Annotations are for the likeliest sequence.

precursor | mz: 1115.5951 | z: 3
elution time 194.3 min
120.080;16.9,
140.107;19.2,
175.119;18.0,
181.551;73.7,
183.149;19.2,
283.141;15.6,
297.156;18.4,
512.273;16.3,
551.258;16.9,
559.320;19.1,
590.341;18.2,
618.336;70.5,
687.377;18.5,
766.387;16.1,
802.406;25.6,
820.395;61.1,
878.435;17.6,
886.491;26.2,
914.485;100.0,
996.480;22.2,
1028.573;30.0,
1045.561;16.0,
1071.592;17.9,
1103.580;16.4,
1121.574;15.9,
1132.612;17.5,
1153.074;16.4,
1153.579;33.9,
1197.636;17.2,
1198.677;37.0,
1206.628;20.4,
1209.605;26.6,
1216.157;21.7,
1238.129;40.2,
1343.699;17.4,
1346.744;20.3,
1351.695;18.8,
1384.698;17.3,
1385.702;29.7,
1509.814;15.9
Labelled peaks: 559.32 (y5), 687.38 (y6 +Q), 802.41 (y7 +D), 1028.57 (y9 +LL), 1198.68 (y11 +GI), 1216.16 (y22++), 618.34 (b5), 914.49 (b8 +PAQ), 1384.70 (b13), 1206.63 (b22-H2O++), 590.34 (a5), 886.49 (a8), 283.14 (QPG internal), 297.16 (PAQ internal), 120.08 (imm. F)
Best match: RFQSVPAQPGQTSPLLQ[Deamidated]YFGILLDQGQLNK 30% / RFQSVPAQPGQTSPLLQYFGILLDQGQLNK at M+1 25%
Neutral mass: 3343.763 Da

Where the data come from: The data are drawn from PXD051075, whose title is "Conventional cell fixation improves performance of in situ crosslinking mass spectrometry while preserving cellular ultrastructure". Species in the dataset: Escherichia coli and Homo sapiens. Cleaved with trypsin. Run on Orbitrap Eclipse, fragmented with HCD.